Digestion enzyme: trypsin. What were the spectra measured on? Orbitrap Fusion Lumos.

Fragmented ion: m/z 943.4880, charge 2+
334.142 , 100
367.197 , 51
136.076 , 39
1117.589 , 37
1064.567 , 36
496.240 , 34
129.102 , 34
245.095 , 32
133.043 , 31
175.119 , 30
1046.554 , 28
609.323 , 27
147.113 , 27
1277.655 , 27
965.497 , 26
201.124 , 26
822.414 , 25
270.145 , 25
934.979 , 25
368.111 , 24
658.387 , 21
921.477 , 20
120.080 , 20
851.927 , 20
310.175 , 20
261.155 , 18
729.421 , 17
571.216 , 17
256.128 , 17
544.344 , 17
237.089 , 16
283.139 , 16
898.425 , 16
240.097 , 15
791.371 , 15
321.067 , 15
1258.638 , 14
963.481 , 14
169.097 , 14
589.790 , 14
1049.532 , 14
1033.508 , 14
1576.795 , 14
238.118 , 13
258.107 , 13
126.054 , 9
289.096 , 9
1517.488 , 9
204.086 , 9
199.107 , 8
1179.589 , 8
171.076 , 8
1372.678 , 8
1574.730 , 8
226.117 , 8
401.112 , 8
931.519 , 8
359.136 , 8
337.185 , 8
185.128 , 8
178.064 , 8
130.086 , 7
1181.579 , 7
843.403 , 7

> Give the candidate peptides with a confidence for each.
LASELNH(+57.02)VQEVLEGYK 90%

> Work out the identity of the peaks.
| m/z | ion |
|---|---|
| 147.113 | y1 |
| 310.175 | y2 |
| 367.197 | y3 |
| 496.240 | y4 |
| 609.323 | y5 |
| 965.497 | y8 |
| 1064.567 | y9 |
| 1258.638 | y10 |
| 1372.678 | y11 |
| 185.128 | b2 |
| 822.414 | b7 |
| 921.477 | b8 |
| 1049.532 | b9 |
| 589.790 | b10^2 |
| 1277.655 | b11 |
| 1576.795 | b14 |
| 129.102 | y1-18 |
| 130.086 | y1-17 |
| 1046.554 | y9-18 |
| 934.979 | prec-17^2 |
| 136.076 | Y immonium |

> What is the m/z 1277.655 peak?
The peak at m/z 1277.655 is b11: the first 11 residues (LASELNHVQEV), charge 1+.

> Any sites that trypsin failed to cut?
It has none.

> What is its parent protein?
Keratin, type II cuticular Hb3 (KRT83, P78385), residues 181 to 196; the same sequence is also encoded elsewhere (other genes: 4).